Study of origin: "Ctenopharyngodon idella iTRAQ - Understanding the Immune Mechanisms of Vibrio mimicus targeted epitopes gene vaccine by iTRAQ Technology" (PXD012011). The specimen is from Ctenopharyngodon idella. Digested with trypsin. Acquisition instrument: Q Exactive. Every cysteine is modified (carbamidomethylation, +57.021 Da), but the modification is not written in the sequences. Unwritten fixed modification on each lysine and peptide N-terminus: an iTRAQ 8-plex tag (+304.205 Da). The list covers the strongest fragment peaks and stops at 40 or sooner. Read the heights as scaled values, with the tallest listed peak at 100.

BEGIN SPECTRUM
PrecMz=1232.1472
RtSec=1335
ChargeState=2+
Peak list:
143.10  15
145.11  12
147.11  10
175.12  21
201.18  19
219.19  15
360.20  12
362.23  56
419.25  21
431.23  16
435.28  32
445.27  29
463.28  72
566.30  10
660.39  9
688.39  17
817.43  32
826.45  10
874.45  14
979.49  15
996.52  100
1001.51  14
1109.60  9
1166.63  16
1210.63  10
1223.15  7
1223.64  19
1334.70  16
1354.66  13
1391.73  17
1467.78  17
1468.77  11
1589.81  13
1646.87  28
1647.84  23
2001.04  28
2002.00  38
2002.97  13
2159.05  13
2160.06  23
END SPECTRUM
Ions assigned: y1 175.12, y3 360.20, b1 362.23, y4 431.23, a2 435.28, b2-H2O 445.27, b2 463.28, a5 660.39, b5 688.39, b6 817.43, y8 826.45, b7 874.45, y10-NH3 979.49, y10 996.52, y11 1109.60, y12 1166.63, precursor-H2O^2+ 1223.15, precursor-NH3^2+ 1223.64, y14 1334.70, b13 1354.66, y15 1391.73, b14 1467.78, y17 1589.81, y18 1646.87, y22 2001.04
Best match: GTPGAEGPTGPAGIP(ox)GPQGIAGQR (moderate)